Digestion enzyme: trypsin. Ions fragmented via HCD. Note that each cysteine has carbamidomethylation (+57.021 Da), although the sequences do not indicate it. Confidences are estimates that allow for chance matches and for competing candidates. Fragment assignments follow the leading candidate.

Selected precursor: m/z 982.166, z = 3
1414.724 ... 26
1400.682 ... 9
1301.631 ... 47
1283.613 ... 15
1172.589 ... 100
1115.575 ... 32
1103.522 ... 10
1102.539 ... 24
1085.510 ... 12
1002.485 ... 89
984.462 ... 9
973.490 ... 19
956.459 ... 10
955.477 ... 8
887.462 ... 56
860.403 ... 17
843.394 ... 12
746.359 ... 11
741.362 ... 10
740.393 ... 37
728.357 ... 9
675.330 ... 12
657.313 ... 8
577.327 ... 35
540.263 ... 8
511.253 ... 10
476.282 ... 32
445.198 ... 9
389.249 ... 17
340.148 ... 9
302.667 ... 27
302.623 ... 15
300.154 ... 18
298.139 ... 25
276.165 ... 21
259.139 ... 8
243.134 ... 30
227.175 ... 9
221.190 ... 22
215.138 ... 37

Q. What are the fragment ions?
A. 276.165 y2; 389.249 y3; 476.282 y4; 577.327 y5; 740.393 y6; 887.462 y7; 1002.485 y8; 1115.575 y9; 1172.589 y10; 1301.631 y11; 1414.724 y12; 215.138 b2; 675.330 b7; 746.359 b8; 860.403 b9; 973.490 b10; 1102.539 b11; 259.139 y2-NH3; 984.462 y8-H2O; 1283.613 y11-H2O; 657.313 b7-H2O; 728.357 b8-H2O; 843.394 b9-NH3; 955.477 b10-H2O; 956.459 b10-NH3; 1085.510 b11-NH3; 227.175 int(LL); 243.134 int(IE); 300.154 int(LEG)

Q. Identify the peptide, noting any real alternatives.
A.
1) TLSSSAQANIEIDSLLEGIDFYTSITR (very strong)

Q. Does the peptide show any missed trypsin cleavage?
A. Zero missed sites.

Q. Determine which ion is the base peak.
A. m/z 1172.589: y10, the last 10 residues (GIDFYTSITR), charge 1+.